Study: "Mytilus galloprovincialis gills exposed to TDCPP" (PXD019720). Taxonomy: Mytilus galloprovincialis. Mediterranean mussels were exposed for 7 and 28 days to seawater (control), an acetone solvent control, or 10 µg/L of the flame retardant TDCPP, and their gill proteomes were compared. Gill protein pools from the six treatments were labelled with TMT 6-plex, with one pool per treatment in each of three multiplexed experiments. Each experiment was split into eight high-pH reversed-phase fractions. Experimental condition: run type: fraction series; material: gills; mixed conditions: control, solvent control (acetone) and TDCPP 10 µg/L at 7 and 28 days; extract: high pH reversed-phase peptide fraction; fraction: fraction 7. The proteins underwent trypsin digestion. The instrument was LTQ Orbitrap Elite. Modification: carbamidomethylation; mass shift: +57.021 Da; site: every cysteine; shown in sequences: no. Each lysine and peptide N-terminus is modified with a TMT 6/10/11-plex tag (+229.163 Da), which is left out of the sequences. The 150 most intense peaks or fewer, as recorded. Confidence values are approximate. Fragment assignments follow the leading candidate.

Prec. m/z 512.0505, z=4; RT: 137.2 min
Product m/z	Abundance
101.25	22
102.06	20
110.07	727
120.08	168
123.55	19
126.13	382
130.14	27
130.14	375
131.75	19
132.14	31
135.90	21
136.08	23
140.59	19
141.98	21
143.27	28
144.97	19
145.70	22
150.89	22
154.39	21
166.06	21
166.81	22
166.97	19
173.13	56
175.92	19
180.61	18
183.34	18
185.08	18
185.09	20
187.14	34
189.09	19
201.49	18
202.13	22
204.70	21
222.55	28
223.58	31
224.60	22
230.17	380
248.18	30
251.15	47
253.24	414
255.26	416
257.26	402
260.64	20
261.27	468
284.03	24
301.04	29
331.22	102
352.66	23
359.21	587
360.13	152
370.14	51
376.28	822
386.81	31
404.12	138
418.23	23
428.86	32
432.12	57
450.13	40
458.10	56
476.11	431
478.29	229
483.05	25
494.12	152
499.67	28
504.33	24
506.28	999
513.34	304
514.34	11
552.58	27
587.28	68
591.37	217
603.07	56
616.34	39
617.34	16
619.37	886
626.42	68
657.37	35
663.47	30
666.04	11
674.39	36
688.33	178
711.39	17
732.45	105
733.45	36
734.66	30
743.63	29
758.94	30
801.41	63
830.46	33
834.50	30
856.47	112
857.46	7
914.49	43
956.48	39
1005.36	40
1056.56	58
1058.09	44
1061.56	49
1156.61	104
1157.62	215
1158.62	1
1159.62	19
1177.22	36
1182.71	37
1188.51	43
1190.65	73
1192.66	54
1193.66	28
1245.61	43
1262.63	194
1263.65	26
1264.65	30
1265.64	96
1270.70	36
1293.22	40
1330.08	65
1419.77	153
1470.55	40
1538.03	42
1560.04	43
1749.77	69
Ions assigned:
  376.28 y(1) +K
  626.42 y(3) +IH
  856.47 y(5) +DD
  657.37 y(9)^2+
  359.21 b(1) +E
  506.28 b(2) +F
  619.37 b(3) +L
  732.45 b(4) +I
  1419.77 b(10)
  331.22 a(1)
  478.29 a(2)
  591.37 a(3)
  189.09 TS internal
  251.15 IH internal
  102.06 Imm-E
  110.07 Imm-H
  120.08 Imm-F
  230.17 cleaved tag
  126.13 reporter ion
  130.14 reporter ion
  130.14 reporter ion
  733.45 b(4) isotope
  857.46 y(5) isotope
Top candidate: EFLITSIRDDIHK 0.99
PTMs: only the fixed ones | Elemental formula: C87[13C]8H155N21[15N]2O26 | Monoisotopic mass: 2044.1723 Da | Error: +0.3 ppm | Matched intensity: 51% | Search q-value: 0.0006 | Protein: Afadin (MGAL_10B075849, A0A8B6HJJ4) | Position in protein: 833-845 | Organism: Mytilus galloprovincialis | Precursor neutral mass: 2044.173 Da | Order not fixed by the main ion series: T5-R8, I11-H12